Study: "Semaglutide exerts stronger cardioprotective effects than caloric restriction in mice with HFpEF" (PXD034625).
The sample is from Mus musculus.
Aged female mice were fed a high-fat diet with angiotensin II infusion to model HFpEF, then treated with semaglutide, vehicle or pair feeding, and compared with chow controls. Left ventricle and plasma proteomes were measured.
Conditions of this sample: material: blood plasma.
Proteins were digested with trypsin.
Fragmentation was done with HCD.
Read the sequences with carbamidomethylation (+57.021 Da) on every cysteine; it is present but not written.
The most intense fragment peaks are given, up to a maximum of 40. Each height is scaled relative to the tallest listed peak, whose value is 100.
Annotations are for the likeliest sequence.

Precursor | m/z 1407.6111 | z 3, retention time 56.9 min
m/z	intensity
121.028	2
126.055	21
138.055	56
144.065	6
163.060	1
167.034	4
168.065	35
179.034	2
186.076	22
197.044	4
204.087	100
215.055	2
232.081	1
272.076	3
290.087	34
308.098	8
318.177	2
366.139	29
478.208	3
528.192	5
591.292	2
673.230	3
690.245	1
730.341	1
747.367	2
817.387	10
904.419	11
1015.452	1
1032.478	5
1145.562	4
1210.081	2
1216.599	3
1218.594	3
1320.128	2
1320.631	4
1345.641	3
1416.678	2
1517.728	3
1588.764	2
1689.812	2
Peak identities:
318.177: y3 +GNK
478.208: y4 +C
591.292: y5 +L
817.387: y7 +PE
904.419: y8 +S
1032.478: y9 +Q
1145.562: y10 +L
1216.599: y11 +A
1345.641: y12 +E
1416.678: y13 +A
1517.728: y14 +T
1588.764: y15 +A
1689.812: y16 +T
747.367: b7
1015.452: y9-NH3
730.341: b7-NH3
138.055: ox HexNAc fragment
144.065: ox HexNAc fragment
168.065: ox HexNAc-2H2O
186.076: ox HexNAc-H2O
204.087: ox HexNAc
366.139: ox HexHexNAc
528.192: ox Hex2HexNAc
1218.594: Y0²⁺
1320.128: Y1²⁺
1320.631: Y1²⁺ iso1
Candidate: SLGEVNFTATAEALQSPELCGNK plus an N-glycan near 1785 Da; its composition is open, 90%
Measured neutral mass: 4219.811 Da